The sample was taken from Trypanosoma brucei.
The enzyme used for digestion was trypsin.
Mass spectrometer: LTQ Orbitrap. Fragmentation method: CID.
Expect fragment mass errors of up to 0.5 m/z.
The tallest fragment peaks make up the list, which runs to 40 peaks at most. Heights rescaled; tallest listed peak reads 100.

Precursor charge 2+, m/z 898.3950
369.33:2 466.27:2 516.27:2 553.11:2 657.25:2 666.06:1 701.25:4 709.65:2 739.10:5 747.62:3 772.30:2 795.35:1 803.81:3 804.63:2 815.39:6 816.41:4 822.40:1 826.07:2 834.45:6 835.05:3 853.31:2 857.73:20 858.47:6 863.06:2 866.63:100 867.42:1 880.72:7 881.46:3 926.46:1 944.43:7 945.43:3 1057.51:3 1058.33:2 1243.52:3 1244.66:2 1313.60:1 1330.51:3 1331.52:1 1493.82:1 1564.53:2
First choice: (ac)-M(ox)IYSGEIENGQM(ox)HGR
Assignment confidence: 99%
Chemical formula: C73H114N22O27S2 | Calculated mass: 1794.7665 Da | Intensity explained: 25% | Bond coverage: 9 of 14 | Source protein: MORN repeat-containing protein 1 (Tb06.26G9.330, Q587D3) | Residues: 1-15 | Taxon: Trypanosoma brucei | Residues whose order the peaks leave open: G5-E6, G10-Q11, M12-R15
Annotated peaks:
369.33 2 ?
466.27 2 b3
516.27 2 y4
553.11 2 ?
657.25 2 ?
666.06 1 ?
701.25 4 y6
709.65 2 ?
739.10 5 ?
747.62 3 y13(2+)
772.30 2 ?
795.35 1 ?
803.81 3 y14(2+)
804.63 2 ?
815.39 6 y7
816.41 4 y7+i
822.40 1 ?
826.07 2 ?
834.45 6 b7-H2O
835.05 3 ?
853.31 2 ?
857.73 20 ?
858.47 6 ?
863.06 2 ?
866.63 100 ?
867.42 1 ?
880.72 7 ?
881.46 3 ?
926.46 1 y8-H2O
944.43 7 y8
945.43 3 y8+i
1057.51 3 y9
1058.33 2 y9+i
1243.52 3 y11
1244.66 2 y11+i
1313.60 1 y12-NH3
1330.51 3 y12
1331.52 1 y12+i
1493.82 1 ?
1564.53 2 ?